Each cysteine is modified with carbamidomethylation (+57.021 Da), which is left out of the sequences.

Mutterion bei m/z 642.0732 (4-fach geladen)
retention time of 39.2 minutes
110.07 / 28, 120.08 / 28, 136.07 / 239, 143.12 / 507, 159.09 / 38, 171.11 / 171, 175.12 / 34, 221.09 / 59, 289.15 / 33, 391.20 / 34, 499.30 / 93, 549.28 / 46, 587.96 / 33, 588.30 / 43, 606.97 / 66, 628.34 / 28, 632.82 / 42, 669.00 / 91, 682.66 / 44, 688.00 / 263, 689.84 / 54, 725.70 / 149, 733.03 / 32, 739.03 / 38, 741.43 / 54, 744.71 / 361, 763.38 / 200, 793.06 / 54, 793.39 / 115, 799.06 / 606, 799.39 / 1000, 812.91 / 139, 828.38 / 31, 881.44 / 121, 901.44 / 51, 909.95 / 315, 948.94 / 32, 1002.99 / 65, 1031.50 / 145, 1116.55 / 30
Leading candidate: AVYGLGWGHVFNHRDDLEPINR
Confidence: 99%
PTMs: none; Monoisotopic mass: 2564.2673 Da; Error: -1.4 ppm; Matched intensity: 92%; Backbone bonds with an ion: 15 of 21; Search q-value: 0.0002; Neutral mass: 2564.264 Da; Order taken from the database: A1-V2, H13-D16, P19-N21
Identified fragments: y20^3 iso1 = 799.39; y20^3 = 799.06; a2 = 143.12; y19^3 = 744.71; y15^2 = 909.95; y17^3 = 688.00; immonium Y = 136.07; y12^2 = 763.38; b2 = 171.11; y18^3 = 725.70; y17^2 = 1031.50; y13^2 = 812.91; y14^2 = 881.44; y4 = 499.30; y16^3 = 669.00; y15^3 = 606.97; y16^2 = 1002.99; internal-YG = 221.09; y11^2 = 689.84; y6 = 741.43; y15-NH3^2 = 901.44; y14^3 iso1 = 588.30; y10^2 = 632.82; immonium W = 159.09; b4 = 391.20; y1 = 175.12; y14^3 = 587.96; y19^2 = 1116.55; y5 = 628.34; immonium F = 120.08; immonium H = 110.07

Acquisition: The sample was sourced from Prevotella intermedia ATCC 25611 = DSM 20706. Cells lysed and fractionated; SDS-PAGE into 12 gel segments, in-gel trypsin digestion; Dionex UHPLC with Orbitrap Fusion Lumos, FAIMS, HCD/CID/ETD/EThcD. Recorded for this sample: strain: ATCC 25611. Protease used: trypsin. The measurements were made on Orbitrap Fusion Lumos.